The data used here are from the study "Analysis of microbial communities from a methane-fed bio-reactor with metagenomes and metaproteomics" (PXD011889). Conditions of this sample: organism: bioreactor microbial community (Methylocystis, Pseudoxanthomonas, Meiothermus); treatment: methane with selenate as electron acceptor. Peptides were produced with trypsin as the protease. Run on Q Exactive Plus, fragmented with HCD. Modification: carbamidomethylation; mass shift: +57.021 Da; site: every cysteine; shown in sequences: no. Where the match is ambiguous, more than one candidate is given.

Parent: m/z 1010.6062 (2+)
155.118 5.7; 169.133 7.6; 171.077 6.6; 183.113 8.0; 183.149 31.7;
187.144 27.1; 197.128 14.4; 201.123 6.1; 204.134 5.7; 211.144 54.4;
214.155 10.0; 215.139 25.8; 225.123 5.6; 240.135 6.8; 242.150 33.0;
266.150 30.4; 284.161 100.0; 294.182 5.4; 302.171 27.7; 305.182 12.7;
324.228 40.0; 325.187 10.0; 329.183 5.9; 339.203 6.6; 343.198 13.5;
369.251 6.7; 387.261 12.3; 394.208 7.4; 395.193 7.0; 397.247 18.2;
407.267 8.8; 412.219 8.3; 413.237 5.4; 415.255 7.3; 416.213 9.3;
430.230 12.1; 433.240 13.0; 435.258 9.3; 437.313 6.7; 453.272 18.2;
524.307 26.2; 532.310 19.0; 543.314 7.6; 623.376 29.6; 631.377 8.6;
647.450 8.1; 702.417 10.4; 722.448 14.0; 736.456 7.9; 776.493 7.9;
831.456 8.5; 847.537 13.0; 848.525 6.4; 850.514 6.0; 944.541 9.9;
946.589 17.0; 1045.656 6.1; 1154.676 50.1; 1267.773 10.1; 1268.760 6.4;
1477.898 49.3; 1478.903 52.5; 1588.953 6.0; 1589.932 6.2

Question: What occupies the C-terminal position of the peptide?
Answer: K, that is, lysine.

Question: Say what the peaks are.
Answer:
- 204.134: y2+
- 305.182: y3+
- 433.240: y4+
- 532.310: y5+
- 631.377: y6+
- 702.417: y7+
- 831.456: y8+
- 944.541: y9+
- 1154.676: y11+
- 1267.773: y12+
- 1477.898: y14+
- 201.123: b2+
- 302.171: b3+
- 415.255: b4+
- 543.314: b5+
- 416.213: y4-NH3+
- 183.113: b2-H2O+
- 284.161: b3-H2O+
- 397.247: b4-H2O+
- 848.525: b8-H2O+
- 387.261: a4+
- 324.228: PLL internal
- 325.187: TLQ-H2O internal
- 329.183: VQT internal
- 339.203: LQP internal
- 343.198: TLQ internal
- 413.237: LEAV internal
- 430.230: STLQ internal
- 437.313: LLPI internal
- 453.272: PILE internal
- 524.307: PILEA internal
- 623.376: PILEAV internal
- 647.450: PLLPIL internal
- 1478.903: y14+ isotope

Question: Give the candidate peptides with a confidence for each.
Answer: LSTLQPLLPILEAVVQTGK, 0.99